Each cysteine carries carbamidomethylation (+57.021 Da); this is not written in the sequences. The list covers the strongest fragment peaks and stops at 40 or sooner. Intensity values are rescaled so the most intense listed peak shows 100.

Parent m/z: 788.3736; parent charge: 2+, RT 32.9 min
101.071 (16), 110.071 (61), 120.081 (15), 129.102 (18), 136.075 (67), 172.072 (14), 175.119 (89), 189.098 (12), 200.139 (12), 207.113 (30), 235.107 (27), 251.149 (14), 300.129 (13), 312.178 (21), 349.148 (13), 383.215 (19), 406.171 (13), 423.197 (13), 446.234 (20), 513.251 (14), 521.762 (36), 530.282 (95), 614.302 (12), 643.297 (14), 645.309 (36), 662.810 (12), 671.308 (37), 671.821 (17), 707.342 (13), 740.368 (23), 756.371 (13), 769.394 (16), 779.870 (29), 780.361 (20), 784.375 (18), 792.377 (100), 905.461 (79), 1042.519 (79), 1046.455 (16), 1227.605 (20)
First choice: YANGQHLFDFAHR
Probability correct: 99%
Elemental formula: C72H98N22O19
Precursor error: -3.3 ppm
Protein's organism: Homo sapiens
Neutral mass: 1574.733 Da
Residues whose order the peaks leave open: Y1-A2
Identified fragments: 101.071: imm Q | 110.071: imm H | 120.081: imm F | 136.075: imm Y | 172.072: internal-NG | 175.119: y1 | 207.113: a2 | 235.107: b2 | 251.149: internal-HL | 300.129: internal-NGQ | 312.178: y2 | 349.148: b3 | 383.215: y3 | 406.171: b4 | 513.251: y4-17 | 521.762: y8^2 | 530.282: y4 | 614.302: y10^2 | 645.309: y5 | 662.810: y11-17^2 | 779.870: p-17^2 | 784.375: b7 | 792.377: y6 | 905.461: y7 | 1042.519: y8 | 1046.455: b9 | 1227.605: y10

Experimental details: The sample was sourced from Homo sapiens. Recorded for this sample: run type: fraction series; strain: HCCLM3; material: cells; health: hepatocellular carcinoma; method: Q Exactive, data-dependent LC-MS/MS. Fragmentation type: HCD.